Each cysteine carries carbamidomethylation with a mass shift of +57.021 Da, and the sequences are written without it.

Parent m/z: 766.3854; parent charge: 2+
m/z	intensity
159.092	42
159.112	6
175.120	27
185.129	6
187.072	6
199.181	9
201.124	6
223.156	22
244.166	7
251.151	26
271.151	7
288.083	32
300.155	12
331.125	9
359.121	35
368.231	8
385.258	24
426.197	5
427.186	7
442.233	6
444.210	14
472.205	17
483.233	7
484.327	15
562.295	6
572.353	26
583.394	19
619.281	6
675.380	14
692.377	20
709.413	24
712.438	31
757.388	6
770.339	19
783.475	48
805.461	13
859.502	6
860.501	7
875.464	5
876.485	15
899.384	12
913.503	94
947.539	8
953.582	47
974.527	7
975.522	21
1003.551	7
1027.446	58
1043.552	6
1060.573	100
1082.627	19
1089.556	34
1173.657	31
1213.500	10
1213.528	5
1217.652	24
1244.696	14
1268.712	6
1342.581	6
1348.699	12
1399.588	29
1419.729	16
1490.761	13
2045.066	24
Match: DGDALFFGHGLNIR
Estimated confidence: 0.99
Modified residues: none
Molecular formula: C69H102N20O20
Precursor mass error: -1.1 ppm
Cleavages seen: 7 of 13
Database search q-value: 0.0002
From protein: Ketol-acid reductoisomerase (NADP(+)) (ilvC, A0ABY3YYL1)
Organism: Streptomyces rimosus
Stretches of unproven order: D1-D3, F7-G8, G10-I13
Fragment annotation:
- 175.120: y1
- 288.083: b3
- 300.155: DAL internal
- 331.125: a4
- 359.121: b4
- 444.210: a5
- 472.205: b5
- 572.353: y5
- 709.413: y6
- 757.388: precursor-H2O++
- 913.503: y8
- 1043.552: y9-NH3
- 1060.573: y9
- 1173.657: y10
- 1244.696: y11

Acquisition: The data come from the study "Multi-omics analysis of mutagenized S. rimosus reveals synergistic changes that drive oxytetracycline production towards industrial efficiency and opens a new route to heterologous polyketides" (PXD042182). Material from Streptomyces rimosus subsp. rimosus was analysed. Sample details: material: cells. Digestion was done with trypsin. Data acquired on Q Exactive HF. Peaks come from MaxQuant's processed lists, in which most multiply charged fragments are given as 1+.